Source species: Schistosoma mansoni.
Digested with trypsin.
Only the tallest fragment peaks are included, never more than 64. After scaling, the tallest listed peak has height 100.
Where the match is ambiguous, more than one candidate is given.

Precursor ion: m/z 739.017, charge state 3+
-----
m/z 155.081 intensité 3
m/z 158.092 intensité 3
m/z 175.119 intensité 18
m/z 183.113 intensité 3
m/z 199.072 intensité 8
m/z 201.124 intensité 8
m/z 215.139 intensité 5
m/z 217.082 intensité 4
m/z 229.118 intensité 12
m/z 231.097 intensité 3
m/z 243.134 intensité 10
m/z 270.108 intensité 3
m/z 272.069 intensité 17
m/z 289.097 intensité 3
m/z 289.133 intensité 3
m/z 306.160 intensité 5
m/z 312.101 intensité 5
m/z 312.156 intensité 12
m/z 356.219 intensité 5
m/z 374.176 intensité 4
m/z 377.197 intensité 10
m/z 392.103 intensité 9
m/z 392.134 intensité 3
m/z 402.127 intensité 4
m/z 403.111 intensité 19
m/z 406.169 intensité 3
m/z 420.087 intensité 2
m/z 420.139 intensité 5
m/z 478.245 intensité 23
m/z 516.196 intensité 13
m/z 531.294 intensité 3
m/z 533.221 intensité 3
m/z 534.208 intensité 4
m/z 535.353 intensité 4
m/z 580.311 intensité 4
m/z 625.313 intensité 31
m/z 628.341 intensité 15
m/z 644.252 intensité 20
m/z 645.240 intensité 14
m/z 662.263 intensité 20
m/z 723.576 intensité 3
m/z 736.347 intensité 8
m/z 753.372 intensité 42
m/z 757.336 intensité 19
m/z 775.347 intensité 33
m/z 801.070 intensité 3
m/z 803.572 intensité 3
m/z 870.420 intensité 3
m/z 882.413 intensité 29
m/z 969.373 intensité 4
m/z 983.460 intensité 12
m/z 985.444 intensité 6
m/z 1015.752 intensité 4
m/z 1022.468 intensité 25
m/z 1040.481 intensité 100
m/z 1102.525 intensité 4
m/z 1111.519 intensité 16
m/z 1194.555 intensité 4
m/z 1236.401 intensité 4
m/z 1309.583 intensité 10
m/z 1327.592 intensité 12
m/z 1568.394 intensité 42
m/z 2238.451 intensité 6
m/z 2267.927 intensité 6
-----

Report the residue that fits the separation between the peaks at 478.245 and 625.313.
The separation is 147.068, consistent with phenylalanine (F) at residue mass 147.068.

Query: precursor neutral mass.
2214.029 Da. Working: subtract the proton mass 1.00728 from the m/z, then multiply by 3.

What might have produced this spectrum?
{"QC[Carbamidomethyl]MLEILDTAGTEQFTAMR": 0.90}

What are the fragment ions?
158.092 -> y1-NH3 | 175.119 -> y1 | 199.072 -> DT-H2O internal | 201.124 -> LD-CO internal | 215.139 -> LE-CO internal | 217.082 -> DT internal | 229.118 -> LD internal | 231.097 -> TE internal | 243.134 -> LE internal | 272.069 -> b2-NH3 | 289.097 -> b2 | 289.133 -> y2-NH3 | 306.160 -> y2 | 356.219 -> LEI internal | 374.176 -> MLE internal | 377.197 -> y3 | 402.127 -> b3-H2O | 403.111 -> b3-NH3 | 420.139 -> b3 | 478.245 -> y4 | 516.196 -> b4-NH3 | 533.221 -> b4 | 534.208 -> C[Carbamidomethyl]MLE internal | 625.313 -> y5 | 644.252 -> b5-H2O | 645.240 -> b5-NH3 | 662.263 -> b5 | 736.347 -> y6-NH3 | 753.372 -> y6 | 757.336 -> b6-H2O | 775.347 -> b6 | 870.420 -> b7-H2O | 882.413 -> y7 | 983.460 -> y8 | 985.444 -> b8-H2O | 1022.468 -> y9-H2O | 1040.481 -> y9 | 1111.519 -> y10 | 1194.555 -> y11-H2O | 1309.583 -> y12-H2O | 1327.592 -> y12

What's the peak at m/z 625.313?
The signal at m/z 625.313 corresponds to y5, namely the last 5 residues (FTAMR), charge 1+.